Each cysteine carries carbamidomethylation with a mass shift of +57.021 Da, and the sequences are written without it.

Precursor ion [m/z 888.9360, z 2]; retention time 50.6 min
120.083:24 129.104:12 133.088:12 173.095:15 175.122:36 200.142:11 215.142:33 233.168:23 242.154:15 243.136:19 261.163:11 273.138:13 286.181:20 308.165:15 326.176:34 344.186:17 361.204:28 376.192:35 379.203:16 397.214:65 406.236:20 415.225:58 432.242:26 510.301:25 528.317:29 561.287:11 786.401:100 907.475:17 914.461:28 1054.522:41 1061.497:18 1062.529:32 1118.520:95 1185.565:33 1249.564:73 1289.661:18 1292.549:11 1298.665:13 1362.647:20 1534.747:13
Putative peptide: EITALMGM(+15.99)QPQEAWR
How sure: 0.99
Next best: none
PTMs: oxidation on M8
Explained intensity: 71%
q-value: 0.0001
Measured neutral mass: 1775.857 Da
Ions assigned:
120.083 24 ?
129.104 12 ?
133.088 12 ?
173.095 15 internal TA
175.122 36 y1
200.142 11 ?
215.142 33 a2
233.168 23 ?
242.154 15 ?
243.136 19 b2
261.163 11 ?
273.138 13 ?
286.181 20 internal ITA
308.165 15 ?
326.176 34 b3-H2O
344.186 17 b3
361.204 28 y2
376.192 35 ?
379.203 16 ?
397.214 65 b4-H2O
406.236 20 ?
415.225 58 b4
432.242 26 y3
510.301 25 b5-H2O
528.317 29 ?
561.287 11 y4
786.401 100 y6
907.475 17 ?
914.461 28 y7
1054.522 41 y9-CH4SO
1061.497 18 y8
1062.529 32 ?
1118.520 95 y9
1185.565 33 y10-CH4SO
1249.564 73 y10
1289.661 18 ?
1292.549 11 ?
1298.665 13 ?
1362.647 20 y11
1534.747 13 y13
Further peaks fit a co-eluting peptide: FIDINLNQNSNVTTGK (2+), giving b2 261.163, b3 376.192, y4 406.236, y10 1062.529, y12 1289.661

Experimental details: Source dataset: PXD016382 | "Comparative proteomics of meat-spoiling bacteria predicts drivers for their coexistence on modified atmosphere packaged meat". The sample: material: bacterial cells; medium: meat simulation medium; time: exponential growth phase. enzyme=trypsin. The instrument in this experiment was Q Exactive HF-X; ions were fragmented by HCD.